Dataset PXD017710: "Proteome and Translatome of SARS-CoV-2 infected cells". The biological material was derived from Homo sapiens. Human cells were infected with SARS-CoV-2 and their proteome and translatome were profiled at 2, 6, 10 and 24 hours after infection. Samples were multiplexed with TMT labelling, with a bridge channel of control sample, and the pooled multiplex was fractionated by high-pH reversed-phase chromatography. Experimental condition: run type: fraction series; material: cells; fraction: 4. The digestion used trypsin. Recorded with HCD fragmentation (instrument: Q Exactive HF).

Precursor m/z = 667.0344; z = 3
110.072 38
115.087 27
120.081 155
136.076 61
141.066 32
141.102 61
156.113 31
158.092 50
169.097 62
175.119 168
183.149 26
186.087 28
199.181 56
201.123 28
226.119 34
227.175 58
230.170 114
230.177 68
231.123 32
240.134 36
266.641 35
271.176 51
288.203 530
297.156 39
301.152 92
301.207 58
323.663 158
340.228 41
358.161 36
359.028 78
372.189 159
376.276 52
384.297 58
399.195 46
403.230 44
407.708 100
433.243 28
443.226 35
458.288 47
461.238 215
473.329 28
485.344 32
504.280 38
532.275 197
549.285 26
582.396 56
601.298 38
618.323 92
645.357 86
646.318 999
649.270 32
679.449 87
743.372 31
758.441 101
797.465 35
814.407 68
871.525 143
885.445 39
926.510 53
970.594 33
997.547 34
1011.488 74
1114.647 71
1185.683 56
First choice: (+229.16)-AC(+57.02)ANPAAGSVILLEN(+0.98)LR
Estimated confidence: near certain, 99%
Not ruled out: nothing close
Modifications: a TMT 6/10/11-plex tag on the N-terminus, carbamidomethylation on C2 and deamidation on N15; Chemical formula: C83[13C]4H148N23[15N]O27S; Error: +2.1 ppm; Share of listed intensity explained: 68%; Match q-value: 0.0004; Source protein: Phosphoglycerate kinase 1 (PGK1, P00558); Location: 107-123; Organism: Homo sapiens; Observed mass: 1998.081 Da
Peak annotations:
110.072 38 ?
115.087 27 ?
120.081 155 ?
136.076 61 ?
141.066 32 ?
141.102 61 internal-PA-CO
156.113 31 ?
158.092 50 y1-NH3
169.097 62 internal-PA
175.119 168 y1
183.149 26 ?
186.087 28 internal-AN
199.181 56 internal-IL-CO
201.123 28 ?
226.119 34 ?
227.175 58 internal-IL
230.170 114 cleaved tag
230.177 68 ?
231.123 32 ?
240.134 36 internal-PAA
266.641 35 y4(2+)
271.176 51 y2-NH3
288.203 530 y2
297.156 39 internal-PAAG
301.152 92 ?
301.207 58 b1
323.663 158 ?
340.228 41 ?
358.161 36 internal-LEN(+0.98)
359.028 78 ?
372.189 159 ?
376.276 52 ?
384.297 58 ?
399.195 46 ?
403.230 44 y3
407.708 100 ?
433.243 28 a2
443.226 35 b2-H2O
458.288 47 ?
461.238 215 b2
473.329 28 ?
485.344 32 ?
504.280 38 a3
532.275 197 b3
549.285 26 ?
582.396 56 ?
601.298 38 ?
618.323 92 a4
645.357 86 y5
646.318 999 b4
649.270 32 ?
679.449 87 ?
743.372 31 b5
758.441 101 y6
797.465 35 ?
814.407 68 b6
871.525 143 y7
885.445 39 b7
926.510 53 ?
970.594 33 y8
997.547 34 ?
1011.488 74 b9-H2O
1114.647 71 y10
1185.683 56 y11